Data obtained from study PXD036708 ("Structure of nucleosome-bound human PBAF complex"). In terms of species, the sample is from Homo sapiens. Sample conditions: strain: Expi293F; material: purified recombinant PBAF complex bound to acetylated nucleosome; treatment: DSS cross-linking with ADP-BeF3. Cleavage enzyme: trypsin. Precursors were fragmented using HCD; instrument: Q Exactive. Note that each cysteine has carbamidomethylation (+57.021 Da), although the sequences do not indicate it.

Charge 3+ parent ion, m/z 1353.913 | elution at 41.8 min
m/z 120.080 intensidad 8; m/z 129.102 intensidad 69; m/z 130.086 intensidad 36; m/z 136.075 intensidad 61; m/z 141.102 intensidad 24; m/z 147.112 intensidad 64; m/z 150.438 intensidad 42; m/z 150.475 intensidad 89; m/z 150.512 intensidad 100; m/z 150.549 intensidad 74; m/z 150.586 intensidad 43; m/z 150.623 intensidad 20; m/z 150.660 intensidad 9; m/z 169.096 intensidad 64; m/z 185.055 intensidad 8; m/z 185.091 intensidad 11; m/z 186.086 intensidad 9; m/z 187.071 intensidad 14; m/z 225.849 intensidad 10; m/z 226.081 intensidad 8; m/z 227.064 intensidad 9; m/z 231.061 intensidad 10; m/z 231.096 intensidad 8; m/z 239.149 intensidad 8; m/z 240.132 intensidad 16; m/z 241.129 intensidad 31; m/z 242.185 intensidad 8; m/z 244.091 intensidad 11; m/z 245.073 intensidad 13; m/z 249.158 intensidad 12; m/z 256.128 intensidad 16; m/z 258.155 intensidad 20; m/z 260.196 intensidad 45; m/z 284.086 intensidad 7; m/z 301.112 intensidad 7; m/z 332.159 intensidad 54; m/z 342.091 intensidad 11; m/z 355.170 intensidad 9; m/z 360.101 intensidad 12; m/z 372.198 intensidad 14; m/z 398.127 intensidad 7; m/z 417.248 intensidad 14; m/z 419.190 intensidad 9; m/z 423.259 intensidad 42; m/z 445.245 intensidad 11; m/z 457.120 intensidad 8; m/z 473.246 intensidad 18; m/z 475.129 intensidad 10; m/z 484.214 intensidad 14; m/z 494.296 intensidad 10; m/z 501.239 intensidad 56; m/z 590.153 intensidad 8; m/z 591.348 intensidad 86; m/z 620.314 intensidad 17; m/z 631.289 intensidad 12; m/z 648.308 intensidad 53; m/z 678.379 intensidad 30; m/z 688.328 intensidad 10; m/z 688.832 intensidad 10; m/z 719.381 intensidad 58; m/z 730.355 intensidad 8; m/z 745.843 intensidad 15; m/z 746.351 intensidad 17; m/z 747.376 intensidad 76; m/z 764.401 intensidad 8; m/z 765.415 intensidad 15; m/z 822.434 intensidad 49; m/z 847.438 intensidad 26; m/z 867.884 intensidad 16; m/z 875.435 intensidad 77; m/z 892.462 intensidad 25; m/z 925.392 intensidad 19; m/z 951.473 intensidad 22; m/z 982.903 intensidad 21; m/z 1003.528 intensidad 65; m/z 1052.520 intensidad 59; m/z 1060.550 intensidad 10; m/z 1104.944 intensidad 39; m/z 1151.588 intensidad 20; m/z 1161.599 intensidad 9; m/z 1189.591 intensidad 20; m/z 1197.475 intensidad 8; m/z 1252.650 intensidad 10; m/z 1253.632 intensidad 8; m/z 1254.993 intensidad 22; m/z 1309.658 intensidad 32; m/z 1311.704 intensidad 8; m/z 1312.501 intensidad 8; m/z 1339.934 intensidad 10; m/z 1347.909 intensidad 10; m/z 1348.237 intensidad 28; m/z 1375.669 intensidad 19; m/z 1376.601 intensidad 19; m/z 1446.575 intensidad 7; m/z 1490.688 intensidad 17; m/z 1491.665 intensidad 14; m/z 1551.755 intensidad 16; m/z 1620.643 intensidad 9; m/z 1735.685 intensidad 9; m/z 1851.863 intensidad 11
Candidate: TRNEFVQKGEADDEDDDEDGQDNQGTVTEGSSPAYLK
Assignment confidence: firm, 99%
Mods: none; Matched intensity: 73%; Backbone bonds with an ion: 29 of 36; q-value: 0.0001; Protein: Protein polybromo-1 (PBRM1, Q86U86); Position in protein: 147-183; Taxon: Homo sapiens; Measured neutral mass: 4058.717 Da
Ion assignments:
* 147.112 = y1
* 260.196 = y2
* 423.259 = y3
* 494.296 = y4
* 591.348 = y5
* 678.379 = y6
* 765.415 = y7
* 822.434 = y8
* 951.473 = y9
* 1052.520 = y10
* 1151.588 = y11
* 1309.658 = y13
* 1551.755 = y15
* 1851.863 = y18
* 258.155 = b2
* 372.198 = b3
* 501.239 = b4
* 648.308 = b5
* 747.376 = b6
* 875.435 = b7
* 1003.528 = b8
* 1060.550 = b9
* 1189.591 = b10
* 688.328 = b12 2+
* 1490.688 = b13
* 745.843 = b13 2+
* 867.884 = b15 2+
* 925.392 = b16 2+
* 982.903 = b17 2+
* 1104.944 = b19 2+
* 1197.475 = b21 2+
* 1254.993 = b22 2+
* 129.102 = y1-H2O
* 130.086 = y1-NH3
* 242.185 = y2-H2O
* 241.129 = b2-NH3
* 355.170 = b3-NH3
* 484.214 = b4-NH3
* 730.355 = b6-NH3
* 1446.575 = b26-NH3 2+
* 473.246 = a4
* 620.314 = a5
* 719.381 = a6
* 847.438 = a7
* 1161.599 = a10
* 1347.909 = precursor-H2O 3+
* 1348.237 = precursor-NH3 3+
* 141.102 = PA-CO internal
* 169.096 = PA internal
* 185.091 = SP internal
* 186.086 = GQ internal
* 187.071 = GE internal
* 226.081 = NE-H2O internal
* 231.061 = DD internal
* 231.096 = TE internal
* 244.091 = NE internal
* 256.128 = SPA internal
* 301.112 = DGQ internal
* 332.159 = PAY internal
* 342.091 = DDE-H2O internal
* 360.101 = DDE internal
* 419.190 = SPAY internal
* 445.245 = PAYL internal
* 475.129 = DDED internal
* 120.080 = immonium F
* 136.075 = immonium Y
* 688.832 = b12 2+ iso1
* 746.351 = b13 2+ iso1